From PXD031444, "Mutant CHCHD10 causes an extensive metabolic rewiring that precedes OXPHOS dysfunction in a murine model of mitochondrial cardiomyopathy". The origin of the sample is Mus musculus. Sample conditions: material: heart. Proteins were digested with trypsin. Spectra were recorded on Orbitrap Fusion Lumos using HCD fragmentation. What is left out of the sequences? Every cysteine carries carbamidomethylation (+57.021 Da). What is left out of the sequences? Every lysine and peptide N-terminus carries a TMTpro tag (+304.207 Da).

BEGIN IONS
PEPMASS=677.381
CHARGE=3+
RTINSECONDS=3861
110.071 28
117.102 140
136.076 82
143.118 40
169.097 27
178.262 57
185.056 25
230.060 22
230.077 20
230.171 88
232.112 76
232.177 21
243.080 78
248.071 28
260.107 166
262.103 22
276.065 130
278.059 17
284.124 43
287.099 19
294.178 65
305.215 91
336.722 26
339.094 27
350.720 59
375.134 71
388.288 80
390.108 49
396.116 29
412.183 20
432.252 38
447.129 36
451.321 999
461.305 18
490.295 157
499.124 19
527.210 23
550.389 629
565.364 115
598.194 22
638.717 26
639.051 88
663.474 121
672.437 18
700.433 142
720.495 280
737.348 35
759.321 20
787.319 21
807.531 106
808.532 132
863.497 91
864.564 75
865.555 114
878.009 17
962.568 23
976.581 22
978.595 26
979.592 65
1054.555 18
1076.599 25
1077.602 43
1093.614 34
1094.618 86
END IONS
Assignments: 451.321 -> y1; 565.364 -> y2; 1054.555 -> y6; 490.295 -> b2; 700.433 -> b4; 863.497 -> b5; 976.581 -> b6; 672.437 -> a4; 136.076 -> Imm-Y; 305.215 -> cleaved tag
Possible sequences:
- GQPLYLSCELNK (prob. 99%)
Modified residues: only the fixed ones
Formula: C78[13C]14H150N18[15N]4O26S
Theoretical neutral mass: 2029.1163 Da
Explained intensity: 33%
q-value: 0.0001
Protein match: Titin (Ttn, A2ASS6)
Protein positions: 13016-13027
Species: Mus musculus
Measured neutral mass: 2029.121 Da
Order not fixed by the main ion series: G1-Q2, P3-L4, S7-L10